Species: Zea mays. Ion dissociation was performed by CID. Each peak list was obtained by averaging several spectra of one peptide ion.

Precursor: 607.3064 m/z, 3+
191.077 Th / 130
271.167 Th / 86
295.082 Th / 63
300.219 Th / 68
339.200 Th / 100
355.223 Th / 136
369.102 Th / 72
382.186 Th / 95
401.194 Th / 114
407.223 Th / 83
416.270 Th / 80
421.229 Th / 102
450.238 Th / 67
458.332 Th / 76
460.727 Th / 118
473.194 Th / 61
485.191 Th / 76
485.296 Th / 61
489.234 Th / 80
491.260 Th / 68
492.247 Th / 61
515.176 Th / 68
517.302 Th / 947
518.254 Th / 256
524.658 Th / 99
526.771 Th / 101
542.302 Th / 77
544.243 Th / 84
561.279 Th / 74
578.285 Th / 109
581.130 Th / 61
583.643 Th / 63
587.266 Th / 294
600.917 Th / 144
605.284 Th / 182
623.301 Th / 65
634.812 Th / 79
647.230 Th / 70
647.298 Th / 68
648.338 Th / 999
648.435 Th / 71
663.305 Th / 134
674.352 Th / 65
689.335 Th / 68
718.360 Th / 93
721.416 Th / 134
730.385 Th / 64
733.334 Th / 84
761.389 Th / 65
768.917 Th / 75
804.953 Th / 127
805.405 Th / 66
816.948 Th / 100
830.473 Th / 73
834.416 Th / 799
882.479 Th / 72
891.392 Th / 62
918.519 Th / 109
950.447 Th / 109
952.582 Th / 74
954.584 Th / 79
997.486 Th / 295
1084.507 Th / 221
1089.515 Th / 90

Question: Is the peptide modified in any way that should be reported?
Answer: No, there is none to report.

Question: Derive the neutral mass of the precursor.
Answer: 1818.897 Da. Working: subtract the proton mass 1.00728 from the m/z, then multiply by 3.

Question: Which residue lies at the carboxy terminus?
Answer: R, that is, arginine.

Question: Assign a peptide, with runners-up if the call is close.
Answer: FSTLSSISYWMTQIR [firm, 99%]

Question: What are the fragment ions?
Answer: {"y4": 517.302, "y5": 648.338, "y6": 834.416, "y7": 997.486, "y8": 1084.507, "b6": 623.301, "y2-NH3": 271.167, "b5-H2O": 518.254, "b6-H2O": 605.284, "b7-H2O": 718.360, "b8-H2O": 805.405}